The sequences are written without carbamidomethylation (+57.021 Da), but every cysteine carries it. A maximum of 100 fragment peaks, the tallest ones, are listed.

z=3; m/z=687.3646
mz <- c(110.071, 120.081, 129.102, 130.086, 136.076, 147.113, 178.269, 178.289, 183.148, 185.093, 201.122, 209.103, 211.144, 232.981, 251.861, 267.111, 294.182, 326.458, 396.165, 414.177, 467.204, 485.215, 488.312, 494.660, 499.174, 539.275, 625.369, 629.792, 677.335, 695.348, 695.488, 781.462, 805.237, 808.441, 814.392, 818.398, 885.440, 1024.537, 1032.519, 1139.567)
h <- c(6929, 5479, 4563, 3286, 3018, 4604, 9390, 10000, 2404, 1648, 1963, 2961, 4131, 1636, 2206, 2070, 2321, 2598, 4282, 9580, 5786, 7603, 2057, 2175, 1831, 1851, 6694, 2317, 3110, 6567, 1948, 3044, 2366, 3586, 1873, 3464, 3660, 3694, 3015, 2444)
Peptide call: EFHAPLIIDENGVHELVK [0.99]
Mods: none
Calculated monoisotopic mass: 2059.0738 Da
Explained intensity: 62%
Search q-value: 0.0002
Protein: UDP-N-acetylhexosamine pyrophosphorylase (UAP1, Q16222)
Position in protein: 502-519
Species: Homo sapiens
Order not fixed by the main ion series: E1-H3, P5-L6, E10-N11, G12-V13, E15-V17
Assigned peaks:
imm H: 110.07
imm F: 120.08
y1-H2O: 129.10
y1-NH3: 130.09
y1: 147.11
int. PL-CO: 183.15
int. HA: 209.10
int. PL: 211.14
int. HE: 267.11
b3-H2O: 396.17
b3: 414.18
b4-H2O: 467.20
b4: 485.22
y4: 488.31
y5: 625.37
b6-H2O: 677.34
b6: 695.35
y7: 781.46
b7: 808.44
y9: 1024.54
y10: 1139.57

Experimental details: Sample from Homo sapiens. Sample conditions: material: conditioned medium; strain: leader subpopulation. Digestion of the proteins employed trypsin. Instrument and fragmentation method: Thermo Orbitrap Fusion Lumos Tribrid, HCD.